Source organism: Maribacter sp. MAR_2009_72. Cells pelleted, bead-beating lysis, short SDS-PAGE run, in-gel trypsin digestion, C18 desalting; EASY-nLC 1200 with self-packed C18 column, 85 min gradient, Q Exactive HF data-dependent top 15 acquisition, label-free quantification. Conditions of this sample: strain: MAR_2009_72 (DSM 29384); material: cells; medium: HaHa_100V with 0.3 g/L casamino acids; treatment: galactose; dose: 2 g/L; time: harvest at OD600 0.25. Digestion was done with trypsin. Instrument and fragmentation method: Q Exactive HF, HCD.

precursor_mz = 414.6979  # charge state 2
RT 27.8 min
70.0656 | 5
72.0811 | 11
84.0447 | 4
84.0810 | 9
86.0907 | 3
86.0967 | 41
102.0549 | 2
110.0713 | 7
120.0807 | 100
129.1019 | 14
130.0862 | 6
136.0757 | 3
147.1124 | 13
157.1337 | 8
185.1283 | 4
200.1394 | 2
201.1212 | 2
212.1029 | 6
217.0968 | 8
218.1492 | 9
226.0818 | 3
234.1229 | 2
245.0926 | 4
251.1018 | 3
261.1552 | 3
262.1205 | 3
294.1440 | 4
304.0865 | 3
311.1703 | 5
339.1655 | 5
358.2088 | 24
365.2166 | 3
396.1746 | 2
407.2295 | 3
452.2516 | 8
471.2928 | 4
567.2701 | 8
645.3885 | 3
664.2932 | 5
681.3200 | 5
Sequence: FNDSFAK
Confidence: 0.99
Alternative assignments: nothing close
Modifications: none; Chemical formula: C38H53N9O12; Calculated mass: 827.3814 Da; Precursor mass error: -0.1 ppm; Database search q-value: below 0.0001; Measured neutral mass: 827.381 Da
Labelled peaks: {"F immonium": 120.0807, "y1-H2O": 129.1019, "y1": 147.1124, "K-NH3 immonium": 84.0810, "y2": 218.1492, "y4": 452.2516, "y5": 567.2701, "y1-NH3": 130.0862, "y6": 681.3200, "y6-NH3": 664.2932, "b2-NH3": 245.0926, "y3": 365.2166, "b2": 262.1205, "y2-H2O": 200.1394, "a2": 234.1229, "y2-NH3": 201.1212}